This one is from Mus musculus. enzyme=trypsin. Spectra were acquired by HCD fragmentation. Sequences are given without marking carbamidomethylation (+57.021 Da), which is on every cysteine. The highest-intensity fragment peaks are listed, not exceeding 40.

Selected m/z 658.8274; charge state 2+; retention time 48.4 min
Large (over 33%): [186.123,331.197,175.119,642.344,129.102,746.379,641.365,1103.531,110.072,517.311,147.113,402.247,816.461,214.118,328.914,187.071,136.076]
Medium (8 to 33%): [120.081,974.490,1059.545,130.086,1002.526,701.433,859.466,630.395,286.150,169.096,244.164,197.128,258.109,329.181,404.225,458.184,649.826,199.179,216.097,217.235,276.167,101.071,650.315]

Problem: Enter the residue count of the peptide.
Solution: Its length is 13 residues.

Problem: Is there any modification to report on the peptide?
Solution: No modification to report.

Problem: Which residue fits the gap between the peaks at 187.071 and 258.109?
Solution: Observed 71.038, residue mass 71.037, matched to alanine (A).

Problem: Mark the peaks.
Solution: 175.119 (y_1) | 517.311 (y_4) | 816.461 (y_7) | 187.071 (b_2) | 1059.545 (y_10) | 1002.526 (y_9) | 701.433 (y_6) | 630.395 (y_5) | 258.109 (b_3) | 404.225 (y_3) | 649.826 (parent-H2O 2+) | 276.167 (y_2) | 101.071 (immonium Q) | 650.315 (parent-NH3 2+)

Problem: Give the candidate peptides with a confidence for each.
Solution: ADAGGEDAILQTR (confident, 99%)